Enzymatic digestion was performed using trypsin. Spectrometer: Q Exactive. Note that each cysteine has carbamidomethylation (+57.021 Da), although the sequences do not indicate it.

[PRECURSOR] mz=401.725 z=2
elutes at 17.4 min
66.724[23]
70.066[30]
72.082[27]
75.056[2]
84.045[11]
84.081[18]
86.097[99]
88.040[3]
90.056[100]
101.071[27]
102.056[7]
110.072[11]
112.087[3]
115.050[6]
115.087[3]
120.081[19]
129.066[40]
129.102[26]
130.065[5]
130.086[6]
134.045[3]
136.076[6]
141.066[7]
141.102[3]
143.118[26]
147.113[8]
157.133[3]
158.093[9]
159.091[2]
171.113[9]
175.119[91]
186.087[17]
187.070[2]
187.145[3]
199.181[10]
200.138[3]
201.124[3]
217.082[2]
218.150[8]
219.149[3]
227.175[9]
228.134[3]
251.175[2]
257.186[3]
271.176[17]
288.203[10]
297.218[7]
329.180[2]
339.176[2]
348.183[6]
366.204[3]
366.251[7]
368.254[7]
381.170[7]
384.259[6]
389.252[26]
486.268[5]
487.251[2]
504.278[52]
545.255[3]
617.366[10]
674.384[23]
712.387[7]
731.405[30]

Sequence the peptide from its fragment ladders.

For the precursor at m/z 401.725 in charge state 2+, the neutral mass is 801.435 Da.

Beginning at water plus a proton (19.018), read the y ions from the C-terminus:
y1 175.119: +156.101 = R
y2 288.203: +113.084 = L/I
y3 389.252: +101.049 = T
y4 504.278: +115.026 = D
y5 617.366: +113.088 = L/I
y6 674.384: +57.018 = G
y7 731.405: +57.021 = G
From the last y ion to the whole peptide (MH+): 71.04 = A

b series | from N-terminus | start H+ (1.007):
b(n) 129.066: +128.059 = a gap (could be Q, or A + G, in either order)
b(n) 186.087: +57.021 = G

The matching peptide is AGGLDTLR; 801.434 Da is its calculated mass. The masses do not tell L from I, so that choice is not read from the ladders.

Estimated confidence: secure
Fragment annotation:
86.10 → immonium L/I
88.04 → immonium D
101.07 → a2
112.09 → immonium R-17
115.05 → internal GG
129.07 → b2
143.12 → internal GL-28
158.09 → a3
171.11 → internal GL
175.12 → y1
186.09 → b3
217.08 → internal DT
228.13 → internal GGL
271.18 → y2-17
288.20 → y2
329.18 → y6-17^2
366.20 → y7^2
389.25 → y3
486.27 → y4-18
487.25 → y4-17
504.28 → y4
617.37 → y5
674.38 → y6
731.41 → y7